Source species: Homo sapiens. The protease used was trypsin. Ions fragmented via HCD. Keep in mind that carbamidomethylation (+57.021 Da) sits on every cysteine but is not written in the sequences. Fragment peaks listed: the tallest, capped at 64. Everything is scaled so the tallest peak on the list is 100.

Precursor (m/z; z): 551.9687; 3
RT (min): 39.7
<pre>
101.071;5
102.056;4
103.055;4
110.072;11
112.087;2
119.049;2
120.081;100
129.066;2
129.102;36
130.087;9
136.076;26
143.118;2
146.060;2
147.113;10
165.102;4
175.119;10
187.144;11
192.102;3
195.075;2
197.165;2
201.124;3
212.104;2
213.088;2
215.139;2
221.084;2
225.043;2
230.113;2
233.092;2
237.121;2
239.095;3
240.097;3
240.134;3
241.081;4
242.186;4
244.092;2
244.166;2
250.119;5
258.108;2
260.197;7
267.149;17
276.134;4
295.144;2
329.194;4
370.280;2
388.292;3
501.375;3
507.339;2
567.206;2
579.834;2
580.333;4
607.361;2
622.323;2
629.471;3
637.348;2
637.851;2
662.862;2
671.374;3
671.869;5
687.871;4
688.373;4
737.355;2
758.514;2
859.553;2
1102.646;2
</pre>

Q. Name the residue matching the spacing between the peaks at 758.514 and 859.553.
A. That is a gap of 101.039, so it matches threonine (T) (residue mass 101.048).

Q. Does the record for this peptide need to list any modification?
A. None to report.

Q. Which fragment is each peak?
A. [(120.081, "imm F"), (129.102, "y1-H2O"), (267.149, "a2"), (147.113, "y1"), (130.087, "y1-NH3"), (260.197, "y2"), (671.869, "y11-NH3^2"), (101.071, "imm Q"), (102.056, "imm E"), (242.186, "y2-H2O"), (276.134, "int. FQ"), (240.097, "int. QE-H2O"), (671.374, "y11-H2O^2"), (629.471, "y5"), (388.292, "y3"), (501.375, "y4"), (1102.646, "y9"), (370.280, "y3-H2O"), (230.113, "int. QE-CO"), (258.108, "int. QE"), (295.144, "b2"), (758.514, "y6"), (244.092, "int. EN"), (859.553, "y7")]

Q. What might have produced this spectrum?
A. FFQEENTEKLKLK
ID confidence: 0.99

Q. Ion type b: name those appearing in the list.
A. b2.

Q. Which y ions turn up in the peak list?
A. y1, y2, y3, y4, y5, y6, y7 and y9.